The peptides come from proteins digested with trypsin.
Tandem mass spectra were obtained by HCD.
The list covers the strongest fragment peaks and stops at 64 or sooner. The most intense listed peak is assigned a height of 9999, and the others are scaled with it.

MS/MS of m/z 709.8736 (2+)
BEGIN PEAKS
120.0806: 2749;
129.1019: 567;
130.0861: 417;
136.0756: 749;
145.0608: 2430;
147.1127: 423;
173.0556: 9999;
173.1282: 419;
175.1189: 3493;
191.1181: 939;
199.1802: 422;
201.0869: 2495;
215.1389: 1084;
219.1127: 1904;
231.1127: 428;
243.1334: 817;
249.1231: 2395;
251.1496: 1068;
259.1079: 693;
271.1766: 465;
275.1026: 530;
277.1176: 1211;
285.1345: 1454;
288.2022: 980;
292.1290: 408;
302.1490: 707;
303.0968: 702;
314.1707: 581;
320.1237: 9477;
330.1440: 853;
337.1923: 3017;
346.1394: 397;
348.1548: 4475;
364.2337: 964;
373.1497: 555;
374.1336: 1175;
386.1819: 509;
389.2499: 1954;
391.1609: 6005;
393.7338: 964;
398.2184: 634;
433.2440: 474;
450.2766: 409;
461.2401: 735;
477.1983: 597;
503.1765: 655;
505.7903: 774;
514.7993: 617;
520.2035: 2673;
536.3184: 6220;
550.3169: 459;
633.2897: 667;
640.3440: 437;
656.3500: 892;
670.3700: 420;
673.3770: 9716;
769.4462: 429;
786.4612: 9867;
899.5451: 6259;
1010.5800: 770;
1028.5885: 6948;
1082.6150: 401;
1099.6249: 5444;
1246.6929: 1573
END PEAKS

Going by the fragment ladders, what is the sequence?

With m/z 709.8736 and charge 2+, the precursor has a neutral mass of 1417.733 Da.

The y series goes from the C-terminus, and its starting value is water plus a proton (19.018):
y1 175.1189: +156.1011 = R
y2 288.2022: +113.0833 = L/I
y3 389.2499: +101.0477 = T
y4 536.3184: +147.0685 = F
y5 673.3770: +137.0586 = H
y6 786.4612: +113.0842 = L/I
y7 899.5451: +113.0839 = L/I
y8 1028.5885: +129.0434 = E
y9 1099.6249: +71.0364 = A
y10 1246.6929: +147.0680 = F
Last y -> MH+ (whole peptide): 172.05 = a gap that may be D + G (this step gives no order)

b ladder from the N-terminus, baseline proton = 1.007:
b 173.0556: +172.0483 = a gap that may be D + G (this step gives no order)
b 320.1237: +147.0681 = F
b 391.1609: +71.0372 = A
b 520.2035: +129.0426 = E
b 633.2897: +113.0862 = L/I

The steps fix [gap 172.0483]FAELLHFTLR, where a mass stands for residues that they leave open. L stands for leucine or isoleucine, which have the same mass.

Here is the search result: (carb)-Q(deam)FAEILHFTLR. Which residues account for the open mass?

Gap 172.0483 -> (carb)-Q(deam) (172.048)
Its calculated mass is 1417.735 Da, and the precursor gives 1417.733.

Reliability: 99%
Fragment matches:
ion	m/z
b_1	173.0556
y_6	786.4612
y_5	673.3770
b_2	320.1237
y_8	1028.5885
y_7	899.5451
y_4	536.3184
b_3	391.1609
y_9	1099.6249
internal FAE	348.1548
y_1	175.1189
y_5++	337.1923
imm. F	120.0806
b_4	520.2035
internal AE	201.0869
a_1	145.0608
internal FT	249.1231
y_3	389.2499
internal FA	219.1127
y_10	1246.6929
internal HF	285.1345
b_3-NH3	374.1336
internal TL	215.1389
internal LH	251.1496
y_2	288.2022
y_6++	393.7338
internal ILH	364.2337
internal FA-CO	191.1181
y_5-NH3	656.3500
internal FAE-H2O	330.1440
internal EI	243.1334
y_8-H2O++	505.7903
y_8-H2O	1010.5800
internal FAEI	461.2401
b_2-NH3	303.0968
b_5	633.2897
b_4-NH3	503.1765
internal LHF	398.2184
y_8++	514.7993
internal AEI	314.1707
b_3-H2O	373.1497
internal HFT	386.1819
y_2-NH3	271.1766
y_9++	550.3169
internal FT-H2O	231.1127
y_7++	450.2766
a_2	292.1290